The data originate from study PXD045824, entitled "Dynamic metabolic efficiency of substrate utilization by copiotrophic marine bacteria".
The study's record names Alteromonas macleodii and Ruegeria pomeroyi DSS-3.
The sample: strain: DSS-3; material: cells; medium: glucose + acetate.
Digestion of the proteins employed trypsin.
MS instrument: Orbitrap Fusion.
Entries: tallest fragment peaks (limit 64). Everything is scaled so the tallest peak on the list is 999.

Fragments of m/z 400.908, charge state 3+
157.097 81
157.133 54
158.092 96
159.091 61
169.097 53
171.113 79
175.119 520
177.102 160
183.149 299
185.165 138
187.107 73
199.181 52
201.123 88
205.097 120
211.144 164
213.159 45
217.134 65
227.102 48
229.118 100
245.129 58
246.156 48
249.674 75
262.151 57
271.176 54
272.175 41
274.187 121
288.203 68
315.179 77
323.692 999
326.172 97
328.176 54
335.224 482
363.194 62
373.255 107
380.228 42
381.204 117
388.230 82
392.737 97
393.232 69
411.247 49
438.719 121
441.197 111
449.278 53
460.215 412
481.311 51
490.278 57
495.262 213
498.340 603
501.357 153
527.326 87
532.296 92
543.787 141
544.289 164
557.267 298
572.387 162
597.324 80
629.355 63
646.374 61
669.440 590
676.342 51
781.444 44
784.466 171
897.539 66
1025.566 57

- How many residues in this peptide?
  11 residues in total.

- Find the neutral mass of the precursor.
  Applying (m/z − 1.00728) × 3 yields 1199.702 Da.

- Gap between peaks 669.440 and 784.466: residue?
  Difference 115.026, in line with aspartate (D) (residue mass 115.027).

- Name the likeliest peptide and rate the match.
  FGVIDPAKVVR (prob. 0.99)

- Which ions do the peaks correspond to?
  175.119 y1; 274.187 y2; 373.255 y3; 572.387 y5; 669.440 y6; 335.224 y6++; 784.466 y7; 392.737 y7++; 449.278 y8++; 527.326 y10++; 205.097 b2; 158.092 y1-NH3; 177.102 a2; 326.172 internal-IDP

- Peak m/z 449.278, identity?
  The signal at m/z 449.278 corresponds to y8++, namely the last 8 residues (IDPAKVVR), charge 2+.

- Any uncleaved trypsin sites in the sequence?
  missed=1; after K8.